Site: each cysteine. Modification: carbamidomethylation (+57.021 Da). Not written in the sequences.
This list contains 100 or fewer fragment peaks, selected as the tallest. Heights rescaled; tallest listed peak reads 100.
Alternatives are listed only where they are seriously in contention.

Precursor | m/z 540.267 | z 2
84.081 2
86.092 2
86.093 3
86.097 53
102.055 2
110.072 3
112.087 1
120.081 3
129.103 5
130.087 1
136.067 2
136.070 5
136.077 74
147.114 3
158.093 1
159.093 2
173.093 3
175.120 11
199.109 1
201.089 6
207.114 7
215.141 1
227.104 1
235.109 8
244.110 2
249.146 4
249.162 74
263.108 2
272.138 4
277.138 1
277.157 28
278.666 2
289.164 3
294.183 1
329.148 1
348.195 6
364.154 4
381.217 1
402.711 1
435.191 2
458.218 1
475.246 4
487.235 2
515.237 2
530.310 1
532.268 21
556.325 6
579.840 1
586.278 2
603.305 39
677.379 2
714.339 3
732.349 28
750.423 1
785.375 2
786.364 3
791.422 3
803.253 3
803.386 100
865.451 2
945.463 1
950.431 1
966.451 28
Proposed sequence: LYAEAGWNR - 0.50 / IYAEAGWNR - 0.50
I/L variants: identical fragment masses.
Observed mass: 1078.519 Da
Labelled peaks for the first candidate: 86.097 L/I immonium | 102.055 E immonium | 112.087 R-17 immonium | 136.077 Y immonium | 158.093 y1-17 | 159.093 W immonium | 173.093 int(AE-28) | 175.120 y1 | 201.089 int(AE) | 207.114 int(YA-28) | 235.109 int(YA) | 244.110 int(GW) | 249.162 a2 | 272.138 y2-17 | 277.157 b2 | 289.164 y2 | 329.148 int(AEAG) | 348.195 b3 | 364.154 int(YAE) | 435.191 int(YAEA) | 458.218 y3-17 | 475.246 y3 | 515.237 y4-17 | 532.268 y4 | 586.278 y5-17 | 603.305 y5 | 714.339 y6-18 | 732.349 y6 | 785.375 y7-18 | 786.364 y7-17 | 803.386 y7 | 966.451 y8

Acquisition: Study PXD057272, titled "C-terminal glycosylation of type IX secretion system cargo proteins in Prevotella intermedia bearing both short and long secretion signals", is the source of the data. Species: Prevotella intermedia ATCC 25611 = DSM 20706. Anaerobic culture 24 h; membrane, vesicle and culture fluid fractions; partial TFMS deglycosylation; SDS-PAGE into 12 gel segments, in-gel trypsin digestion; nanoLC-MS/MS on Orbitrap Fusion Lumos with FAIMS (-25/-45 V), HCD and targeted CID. The sample was digested using trypsin. Data were collected on Orbitrap Fusion Lumos.